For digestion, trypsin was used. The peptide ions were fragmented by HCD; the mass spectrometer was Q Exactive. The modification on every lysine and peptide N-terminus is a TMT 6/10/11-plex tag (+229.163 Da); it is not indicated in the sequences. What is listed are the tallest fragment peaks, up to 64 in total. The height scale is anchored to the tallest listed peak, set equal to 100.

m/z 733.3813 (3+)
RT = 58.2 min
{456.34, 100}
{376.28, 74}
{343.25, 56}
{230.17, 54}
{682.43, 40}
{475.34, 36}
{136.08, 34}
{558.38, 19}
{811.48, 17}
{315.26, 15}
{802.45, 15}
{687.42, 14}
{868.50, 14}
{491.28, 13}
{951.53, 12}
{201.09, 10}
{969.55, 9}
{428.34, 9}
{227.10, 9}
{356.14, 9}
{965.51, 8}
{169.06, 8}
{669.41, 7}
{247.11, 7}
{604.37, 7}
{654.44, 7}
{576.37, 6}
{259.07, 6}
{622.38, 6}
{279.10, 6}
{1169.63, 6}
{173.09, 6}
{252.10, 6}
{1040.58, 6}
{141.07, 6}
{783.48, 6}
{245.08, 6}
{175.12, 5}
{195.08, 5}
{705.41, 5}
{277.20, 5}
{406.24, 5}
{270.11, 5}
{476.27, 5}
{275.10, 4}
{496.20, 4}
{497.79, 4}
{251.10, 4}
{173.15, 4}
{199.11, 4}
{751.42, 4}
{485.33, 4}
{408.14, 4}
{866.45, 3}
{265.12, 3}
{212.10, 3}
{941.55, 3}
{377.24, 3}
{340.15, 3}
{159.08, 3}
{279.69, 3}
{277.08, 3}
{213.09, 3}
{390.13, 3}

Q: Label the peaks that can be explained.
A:
* 136.08 = Y immonium
* 141.07 = int(GT-H2O)
* 159.08 = int(GT)
* 173.09 = int(TA)
* 199.11 = int(PE-CO)
* 201.09 = int(AE)
* 227.10 = int(PE)
* 230.17 = whole tag
* 245.08 = int(DE)
* 251.10 = int(YD-CO)
* 259.07 = int(EM[Oxidation]-H2O)
* 277.08 = int(EM[Oxidation])
* 279.10 = int(YD)
* 315.26 = a1
* 343.25 = b1
* 356.14 = int(PEE)
* 376.28 = y1
* 390.13 = int(EYD-H2O)
* 408.14 = int(EYD)
* 428.34 = a2
* 456.34 = b2
* 475.34 = y2
* 558.38 = y3-CH4SO
* 604.37 = y3-H2O
* 622.38 = y3
* 654.44 = a4
* 682.43 = b4
* 687.42 = y4-CH4SO
* 751.42 = y4
* 783.48 = a5
* 802.45 = y5-CH4SO
* 811.48 = b5
* 866.45 = y5
* 868.50 = b6
* 941.55 = a7
* 951.53 = b7-H2O
* 965.51 = y6-CH4SO
* 969.55 = b7
* 1040.58 = b8
* 1169.63 = b9

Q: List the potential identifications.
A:
- LLPEEGTAEYDEM[Oxidation]VK (firm)

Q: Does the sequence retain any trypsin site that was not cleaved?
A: Missed sites: 0.

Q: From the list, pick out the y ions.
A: y1, y2, y3, y4 and y5.

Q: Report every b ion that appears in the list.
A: b1, b2, b4, b5, b6, b7, b8 and b9.

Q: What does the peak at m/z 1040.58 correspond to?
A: m/z 1040.58 is due to b8, that is, the first 8 residues (LLPEEGTA), charge 1+.